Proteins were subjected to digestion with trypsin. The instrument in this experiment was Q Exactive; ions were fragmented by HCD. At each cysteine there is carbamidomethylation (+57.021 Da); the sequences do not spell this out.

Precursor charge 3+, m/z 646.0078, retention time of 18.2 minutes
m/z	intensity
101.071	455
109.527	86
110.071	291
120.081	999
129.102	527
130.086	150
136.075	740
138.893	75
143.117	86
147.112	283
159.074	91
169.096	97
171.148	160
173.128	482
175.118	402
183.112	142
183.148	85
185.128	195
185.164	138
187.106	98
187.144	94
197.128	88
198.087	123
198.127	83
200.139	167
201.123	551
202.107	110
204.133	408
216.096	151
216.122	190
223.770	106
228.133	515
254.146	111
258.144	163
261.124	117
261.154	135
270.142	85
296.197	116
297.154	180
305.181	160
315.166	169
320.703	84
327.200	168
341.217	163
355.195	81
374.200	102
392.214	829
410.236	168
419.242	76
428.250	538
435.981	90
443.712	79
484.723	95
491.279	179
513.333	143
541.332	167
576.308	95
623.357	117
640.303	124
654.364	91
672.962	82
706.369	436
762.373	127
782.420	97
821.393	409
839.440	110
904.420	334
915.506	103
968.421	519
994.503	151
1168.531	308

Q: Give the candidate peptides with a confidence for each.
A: LSLNLVQSLM[Oxidation]DSQVSTGK, 98%

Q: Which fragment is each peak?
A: 392.214 = y4+, 201.123 = b2+, 428.250 = b4+, 129.102 = y1-H2O+, 968.421 = y9+, 228.133 = int(LN), 173.128 = a2+, 101.071 = Imm-Q, 706.369 = y7+, 821.393 = y8+, 204.133 = y2+, 1168.531 = y11+, 147.112 = y1+, 297.154 = int(SLN-H2O), 491.279 = y5+, 315.166 = int(SLN), 410.236 = b4-H2O+, 327.200 = int(NLV), 200.139 = int(LN-CO), 541.332 = b5+, 341.217 = int(LNL), 305.181 = y3+, 216.096 = int(QS), 130.086 = y1-NH3+, 513.333 = a5+, 183.112 = b2-H2O+, 640.303 = y12-NH3++, 198.087 = int(QS-H2O), 261.124 = int(LM[Oxidation]), 296.197 = b3-H2O+, 374.200 = y4-H2O+, 187.106 = y2-NH3+, 484.723 = y9++, 159.074 = int(TG)

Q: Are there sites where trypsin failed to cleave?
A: No.

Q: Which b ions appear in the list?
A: b2, b4 and b5.

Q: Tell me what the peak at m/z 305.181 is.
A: m/z 305.181 is identified as y3+, representing the last 3 residues (TGK), charge 1+.